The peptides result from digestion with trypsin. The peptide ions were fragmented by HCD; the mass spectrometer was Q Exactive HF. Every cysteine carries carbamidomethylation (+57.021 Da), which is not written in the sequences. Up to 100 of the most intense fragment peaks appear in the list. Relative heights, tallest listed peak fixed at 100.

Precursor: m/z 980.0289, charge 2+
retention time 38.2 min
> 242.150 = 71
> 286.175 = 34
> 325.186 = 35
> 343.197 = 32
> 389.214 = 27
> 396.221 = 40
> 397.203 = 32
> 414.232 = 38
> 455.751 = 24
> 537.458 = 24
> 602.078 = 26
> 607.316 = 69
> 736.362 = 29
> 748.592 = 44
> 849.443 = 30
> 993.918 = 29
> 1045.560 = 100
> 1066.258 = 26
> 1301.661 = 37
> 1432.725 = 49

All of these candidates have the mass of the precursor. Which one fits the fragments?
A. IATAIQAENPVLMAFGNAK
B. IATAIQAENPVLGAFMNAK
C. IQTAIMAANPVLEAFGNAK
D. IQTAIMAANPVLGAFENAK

Option C: IQTAIMAANPVLEAFGNAK. The b and y ions that match come to 3 for A, 1 for B, 10 for C and 8 for D.

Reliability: 90%
Peak annotations: 242.150 [b2], 286.175 [int(TAI)], 325.186 [b3-18], 343.197 [b3], 389.214 [y4], 396.221 [b4-18], 397.203 [b4-17], 414.232 [b4], 607.316 [y6], 736.362 [y7], 849.443 [y8], 1045.560 [y10], 1301.661 [y13], 1432.725 [y14]